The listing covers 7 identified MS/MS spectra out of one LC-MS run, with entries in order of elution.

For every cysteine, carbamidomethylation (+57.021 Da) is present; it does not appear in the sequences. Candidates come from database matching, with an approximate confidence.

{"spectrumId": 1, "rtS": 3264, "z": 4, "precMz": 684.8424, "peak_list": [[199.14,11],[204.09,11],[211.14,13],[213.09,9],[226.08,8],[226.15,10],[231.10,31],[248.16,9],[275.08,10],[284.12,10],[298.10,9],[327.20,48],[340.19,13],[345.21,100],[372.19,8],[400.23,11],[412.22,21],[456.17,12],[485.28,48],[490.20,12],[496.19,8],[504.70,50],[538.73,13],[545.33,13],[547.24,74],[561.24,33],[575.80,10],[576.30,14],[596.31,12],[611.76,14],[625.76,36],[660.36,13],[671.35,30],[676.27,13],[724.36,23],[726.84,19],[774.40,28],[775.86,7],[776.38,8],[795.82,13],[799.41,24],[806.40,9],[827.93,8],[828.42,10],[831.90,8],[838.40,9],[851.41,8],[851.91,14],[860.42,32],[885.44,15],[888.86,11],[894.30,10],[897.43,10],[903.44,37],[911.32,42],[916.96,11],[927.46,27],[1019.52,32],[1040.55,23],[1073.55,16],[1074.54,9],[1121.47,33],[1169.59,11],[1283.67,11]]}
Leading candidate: KPGEPSQNQDGGKEPIGIENDSIPTK at M+1 (very strong)
Marked peaks: 211.14 = int(PI) | 226.15 = b2 | 248.16 = y2 | 284.12 = int(PGE) | 327.20 = y3-H2O | 340.19 = int(EPI) | 345.21 = y3 | 372.19 = int(GGKE) | 412.22 = b4 | 545.33 = y5 | 596.31 = b6 | 660.36 = y6 | 724.36 = b7 | 726.84 = b14(2+) | 774.40 = y7 | 827.93 = y16(2+) | 831.90 = b16(2+) | 838.40 = b8 | 851.41 = b17-H2O(2+) | 851.91 = b17-NH3(2+) | 860.42 = b17(2+) | 885.44 = y17(2+) | 903.44 = y8 | 916.96 = b18(2+) | 1073.55 = y10 | 1121.47 = b11-NH3 | 1169.59 = y11-NH3 | 1283.67 = y12

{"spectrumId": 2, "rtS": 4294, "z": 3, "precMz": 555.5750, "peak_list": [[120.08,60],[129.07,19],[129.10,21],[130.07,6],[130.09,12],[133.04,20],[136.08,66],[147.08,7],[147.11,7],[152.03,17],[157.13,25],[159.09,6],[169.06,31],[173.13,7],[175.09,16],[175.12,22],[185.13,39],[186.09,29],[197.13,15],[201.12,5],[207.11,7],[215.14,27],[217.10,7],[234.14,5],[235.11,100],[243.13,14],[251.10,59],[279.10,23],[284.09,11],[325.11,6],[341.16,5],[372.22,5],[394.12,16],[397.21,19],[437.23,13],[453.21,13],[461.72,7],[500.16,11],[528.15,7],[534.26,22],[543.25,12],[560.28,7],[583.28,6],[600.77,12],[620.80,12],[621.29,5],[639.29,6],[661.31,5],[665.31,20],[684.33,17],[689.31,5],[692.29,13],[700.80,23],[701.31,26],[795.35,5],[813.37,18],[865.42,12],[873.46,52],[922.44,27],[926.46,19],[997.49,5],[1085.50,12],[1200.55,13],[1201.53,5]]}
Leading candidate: GQDYDYGSIMHYSK at M+1 (very strong)
Marked peaks: 129.10 = y1-H2O | 130.09 = y1-NH3 | 136.08 = Imm-Y | 147.11 = y1 | 169.06 = b2-NH3 | 186.09 = b2 | 234.14 = y2 | 284.09 = b3-NH3 | 394.12 = int(DYD) | 397.21 = y3 | 453.21 = y8-NH3(2+) | 461.72 = y8(2+) | 534.26 = y4 | 543.25 = y9(2+) | 600.77 = y10(2+) | 665.31 = y5 | 865.42 = y7 | 922.44 = y8 | 1085.50 = y9 | 1200.55 = y10

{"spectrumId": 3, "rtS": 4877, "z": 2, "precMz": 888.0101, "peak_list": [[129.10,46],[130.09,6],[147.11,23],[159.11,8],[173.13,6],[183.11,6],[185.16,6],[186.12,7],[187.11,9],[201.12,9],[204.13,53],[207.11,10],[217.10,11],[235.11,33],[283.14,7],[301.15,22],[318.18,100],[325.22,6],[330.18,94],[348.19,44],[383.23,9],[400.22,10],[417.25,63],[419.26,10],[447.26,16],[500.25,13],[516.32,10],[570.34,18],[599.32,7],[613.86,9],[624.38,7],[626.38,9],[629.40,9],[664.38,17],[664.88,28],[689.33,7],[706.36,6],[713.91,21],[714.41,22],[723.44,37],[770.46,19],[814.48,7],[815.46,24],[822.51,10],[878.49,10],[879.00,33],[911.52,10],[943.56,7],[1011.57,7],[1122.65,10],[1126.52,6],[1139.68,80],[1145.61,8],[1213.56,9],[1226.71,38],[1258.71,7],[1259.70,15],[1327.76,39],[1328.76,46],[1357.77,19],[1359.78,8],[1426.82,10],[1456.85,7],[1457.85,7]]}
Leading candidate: FSIVTSPVKGELVVNGK at M+1 (very strong)
Marked peaks: 129.10 = y1-H2O | 130.09 = y1-NH3 | 147.11 = y1 | 173.13 = int(SI-CO) | 183.11 = int(SI-H2O) | 186.12 = y2-H2O | 187.11 = y2-NH3 | 201.12 = int(SI) | 204.13 = y2 | 207.11 = a2 | 217.10 = b2-H2O | 235.11 = b2 | 301.15 = y3-NH3 | 318.18 = y3 | 325.22 = int(PVK) | 330.18 = b3-H2O | 348.19 = b3 | 400.22 = y4-NH3 | 417.25 = y4 | 419.26 = a4 | 447.26 = b4 | 516.32 = y5 | 570.34 = y11(2+) | 613.86 = y12(2+) | 624.38 = int(PVKGEL) | 629.40 = y6 | 664.38 = y13(2+) | 664.88 = y13(2+) iso1 | 713.91 = y14(2+) | 714.41 = y14(2+) iso1 | 770.46 = y15(2+) | 815.46 = y8 | 878.49 = precursor-H2O(2+) | 879.00 = precursor-NH3(2+) | 943.56 = y9 | 1122.65 = y11-NH3 | 1139.68 = y11 | 1145.61 = b11 | 1226.71 = y12 | 1258.71 = b12 | 1327.76 = y13 | 1328.76 = y13 iso1 | 1357.77 = b13 | 1426.82 = y14 | 1456.85 = b14 | 1457.85 = b14 iso1

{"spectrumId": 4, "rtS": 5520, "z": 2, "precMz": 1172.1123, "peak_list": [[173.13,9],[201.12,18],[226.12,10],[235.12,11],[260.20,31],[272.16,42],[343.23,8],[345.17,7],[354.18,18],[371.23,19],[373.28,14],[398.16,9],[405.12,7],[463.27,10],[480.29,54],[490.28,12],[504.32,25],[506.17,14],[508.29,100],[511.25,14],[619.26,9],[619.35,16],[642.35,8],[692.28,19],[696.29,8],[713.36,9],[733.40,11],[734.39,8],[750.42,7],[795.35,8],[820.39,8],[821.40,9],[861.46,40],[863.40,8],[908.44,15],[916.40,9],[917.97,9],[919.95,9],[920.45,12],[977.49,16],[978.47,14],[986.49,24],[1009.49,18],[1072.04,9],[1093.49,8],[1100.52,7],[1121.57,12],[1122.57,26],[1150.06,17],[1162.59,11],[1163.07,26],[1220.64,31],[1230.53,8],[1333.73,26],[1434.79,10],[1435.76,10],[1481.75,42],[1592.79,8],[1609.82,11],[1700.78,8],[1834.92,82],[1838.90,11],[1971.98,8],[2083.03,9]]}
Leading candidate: SIAVHPQQPYVLTSSDDMLIK at M+1 (very strong)
Marked peaks: 173.13 = a2 | 201.12 = b2 | 226.12 = int(PQ) | 235.12 = int(HP) | 260.20 = y2 | 272.16 = b3 | 343.23 = a4 | 354.18 = int(PQQ) | 371.23 = b4 | 373.28 = y3 | 405.12 = int(SSDD) | 480.29 = a5 | 490.28 = b5-H2O | 504.32 = y4 | 508.29 = b5 | 619.35 = y5 | 713.36 = int(PQQPYV) | 733.40 = b7 | 821.40 = y7 | 861.46 = b8 | 908.44 = y8 | 917.97 = y16(2+) | 919.95 = b17(2+) | 920.45 = b17(2+) iso1 | 977.49 = y17-H2O(2+) | 986.49 = y17(2+) | 1009.49 = y9 | 1121.57 = b10 | 1122.57 = y10 | 1162.59 = precursor-H2O(2+) | 1220.64 = b11 | 1333.73 = b12 | 1434.79 = b13 | 1481.75 = y13 | 1592.79 = y14-NH3 | 1609.82 = y14 | 1834.92 = y16 | 1838.90 = b17 | 1971.98 = y17 | 2083.03 = b19

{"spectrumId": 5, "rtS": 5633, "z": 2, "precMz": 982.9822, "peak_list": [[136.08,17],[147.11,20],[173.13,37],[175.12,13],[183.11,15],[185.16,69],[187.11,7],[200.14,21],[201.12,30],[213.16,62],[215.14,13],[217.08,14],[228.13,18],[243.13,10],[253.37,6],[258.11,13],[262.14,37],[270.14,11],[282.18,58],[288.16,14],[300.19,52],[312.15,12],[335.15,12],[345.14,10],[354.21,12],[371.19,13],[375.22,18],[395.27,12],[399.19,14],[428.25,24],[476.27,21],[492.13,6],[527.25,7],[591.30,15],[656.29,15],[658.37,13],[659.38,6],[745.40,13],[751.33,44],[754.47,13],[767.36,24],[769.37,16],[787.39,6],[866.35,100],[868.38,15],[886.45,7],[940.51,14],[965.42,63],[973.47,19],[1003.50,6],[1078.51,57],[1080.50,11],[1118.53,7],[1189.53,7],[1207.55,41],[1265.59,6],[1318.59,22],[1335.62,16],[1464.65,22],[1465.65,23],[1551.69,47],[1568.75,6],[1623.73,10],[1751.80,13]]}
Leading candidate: LVSLSEQELVDCDTIDK at M+1 (very strong)
Marked peaks: 147.11 = y1 | 173.13 = int(SL-CO) | 183.11 = int(SL-H2O) | 185.16 = a2 | 187.11 = int(VS) | 201.12 = int(SL) | 213.16 = b2 | 215.14 = int(TI) | 217.08 = int(SE) | 243.13 = int(EL) | 258.11 = int(EQ) | 262.14 = y2 | 270.14 = int(SLS-H2O) | 282.18 = b3-H2O | 288.16 = int(SLS) | 300.19 = b3 | 345.14 = int(SEQ) | 371.19 = int(QEL) | 375.22 = y3 | 395.27 = b4-H2O | 476.27 = y4 | 591.30 = y5 | 751.33 = y6 | 866.35 = y7 | 886.45 = b8 | 965.42 = y8 | 973.47 = precursor-H2O(2+) | 1078.51 = y9 | 1189.53 = y10-H2O | 1207.55 = y10 | 1318.59 = y11-NH3 | 1335.62 = y11 | 1464.65 = y12 | 1465.65 = y12 iso1 | 1551.69 = y13 | 1751.80 = y15

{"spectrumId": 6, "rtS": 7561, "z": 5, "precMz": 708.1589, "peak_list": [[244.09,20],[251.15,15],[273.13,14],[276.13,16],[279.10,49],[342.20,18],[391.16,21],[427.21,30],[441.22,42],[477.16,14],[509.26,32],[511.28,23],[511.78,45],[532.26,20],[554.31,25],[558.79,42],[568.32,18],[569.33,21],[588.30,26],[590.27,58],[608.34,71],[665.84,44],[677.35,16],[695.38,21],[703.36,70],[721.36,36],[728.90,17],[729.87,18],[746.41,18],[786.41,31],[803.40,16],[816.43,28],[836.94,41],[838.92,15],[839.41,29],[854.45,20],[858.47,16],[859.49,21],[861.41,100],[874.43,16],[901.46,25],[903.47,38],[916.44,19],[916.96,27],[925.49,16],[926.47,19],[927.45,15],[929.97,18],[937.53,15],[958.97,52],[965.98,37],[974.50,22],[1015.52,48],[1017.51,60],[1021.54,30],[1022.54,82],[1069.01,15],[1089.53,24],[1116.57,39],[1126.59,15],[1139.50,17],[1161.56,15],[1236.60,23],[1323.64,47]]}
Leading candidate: ALDQIRDNYFSPKEPGVFQDVVNSLLYHDR at M+1 (very strong)
Marked peaks: 244.09 = int(DQ) | 276.13 = int(FQ) | 391.16 = int(FQD) | 427.21 = y3 | 509.26 = y8(2+) | 558.79 = y9(2+) | 590.27 = y4 | 608.34 = int(PKEPGV) | 665.84 = y11(2+) | 703.36 = y5 | 721.36 = y12-NH3(2+) | 729.87 = y12(2+) | 803.40 = y13(2+) | 816.43 = y6 | 839.41 = b14(2+) | 903.47 = y7 | 916.44 = b16(2+) | 926.47 = b8 | 929.97 = y16(2+) | 965.98 = b17(2+) | 1017.51 = y8 | 1089.53 = b9 | 1116.57 = y9 | 1236.60 = b10 | 1323.64 = b11

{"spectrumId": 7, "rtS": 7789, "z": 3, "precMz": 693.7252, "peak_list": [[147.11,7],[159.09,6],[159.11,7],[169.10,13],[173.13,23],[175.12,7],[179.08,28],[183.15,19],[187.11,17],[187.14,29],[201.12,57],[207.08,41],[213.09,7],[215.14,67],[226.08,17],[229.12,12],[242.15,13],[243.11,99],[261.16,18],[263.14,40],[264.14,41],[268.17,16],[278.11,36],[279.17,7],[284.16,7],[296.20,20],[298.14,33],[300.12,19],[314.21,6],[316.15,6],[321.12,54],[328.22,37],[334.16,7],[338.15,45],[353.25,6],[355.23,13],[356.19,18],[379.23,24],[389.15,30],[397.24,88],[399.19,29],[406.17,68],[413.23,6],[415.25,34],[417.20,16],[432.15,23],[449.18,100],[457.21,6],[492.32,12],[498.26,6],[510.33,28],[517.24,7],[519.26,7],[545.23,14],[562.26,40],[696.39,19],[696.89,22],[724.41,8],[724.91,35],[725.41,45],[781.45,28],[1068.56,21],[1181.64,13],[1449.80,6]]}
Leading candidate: VSETVIGPILCAIHQVVNK at M+2 (very strong)
Marked peaks: 147.11 = y1 | 159.11 = a2 | 169.10 = b2-H2O | 187.11 = b2 | 261.16 = y2 | 298.14 = b3-H2O | 316.15 = b3 | 399.19 = b4-H2O | 417.20 = b4 | 498.26 = b5-H2O | 696.39 = y12(2+) | 696.89 = y12(2+) iso1 | 724.41 = y6 | 724.91 = y13(2+) | 725.41 = y13(2+) iso1 | 781.45 = y14(2+) | 1068.56 = y9 | 1181.64 = y10

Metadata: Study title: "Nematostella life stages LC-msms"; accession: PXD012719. The analysed material came from Nematostella vectensis. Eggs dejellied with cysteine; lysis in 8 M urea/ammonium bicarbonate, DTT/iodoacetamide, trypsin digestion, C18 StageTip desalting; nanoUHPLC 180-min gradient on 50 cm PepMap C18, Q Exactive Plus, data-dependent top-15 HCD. Digest: trypsin. The spectra were recorded with HCD fragmentation.